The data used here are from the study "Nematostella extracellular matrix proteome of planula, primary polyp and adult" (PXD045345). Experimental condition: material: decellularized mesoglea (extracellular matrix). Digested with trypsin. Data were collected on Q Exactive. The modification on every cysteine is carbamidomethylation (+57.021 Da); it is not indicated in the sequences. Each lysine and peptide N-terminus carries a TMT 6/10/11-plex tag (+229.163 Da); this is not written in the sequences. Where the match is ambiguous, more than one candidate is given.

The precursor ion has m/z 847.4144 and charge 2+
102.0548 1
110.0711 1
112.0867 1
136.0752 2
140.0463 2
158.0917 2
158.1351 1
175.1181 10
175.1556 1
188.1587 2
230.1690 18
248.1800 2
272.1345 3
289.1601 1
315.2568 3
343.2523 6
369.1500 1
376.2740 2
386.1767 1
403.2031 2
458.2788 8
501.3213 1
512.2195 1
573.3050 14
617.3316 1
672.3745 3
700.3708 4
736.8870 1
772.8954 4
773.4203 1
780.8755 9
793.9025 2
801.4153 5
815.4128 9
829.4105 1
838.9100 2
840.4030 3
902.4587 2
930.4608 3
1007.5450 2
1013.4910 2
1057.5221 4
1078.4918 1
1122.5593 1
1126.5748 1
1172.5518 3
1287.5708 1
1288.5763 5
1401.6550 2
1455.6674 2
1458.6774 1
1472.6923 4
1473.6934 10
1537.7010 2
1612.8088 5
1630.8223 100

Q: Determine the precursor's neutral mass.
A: The m/z less the proton mass (1.00728), all multiplied by 2, is 1692.814 Da.

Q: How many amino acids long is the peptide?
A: Length: 12 residues.

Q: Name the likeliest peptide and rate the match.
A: {"LDDVEEM(ox)LTNNR": "99%"}

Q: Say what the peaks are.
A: 175.12 y_1, 289.16 y_2, 403.20 y_3, 617.33 y_5, 343.25 b_1, 458.28 b_2, 573.31 b_3, 672.37 b_4, 801.42 b_5, 930.46 b_6, 158.09 y_1-NH3, 272.13 y_2-NH3, 386.18 y_3-NH3, 700.37 y_6-CH4SO, 829.41 y_7-CH4SO, 1057.52 y_9-CH4SO, 1172.55 y_10-CH4SO, 1287.57 y_11-CH4SO, 1013.49 b_7-CH4SO, 1126.57 b_8-CH4SO, 315.26 a_1, 773.42 a_5, 902.46 a_6, 815.41 precursor-CH4SO^2+, 102.05 E immonium, 112.09 R-NH3 immonium, 230.17 whole tag

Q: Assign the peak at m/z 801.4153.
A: m/z 801.4153 is labelled b_5, which refers to the first 5 residues (LDDVE), charge 1+.

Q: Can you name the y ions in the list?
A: y1, y2, y3 and y5.

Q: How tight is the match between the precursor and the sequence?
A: The calculated value is m/z 847.4169, and the resulting error is -2.9 ppm.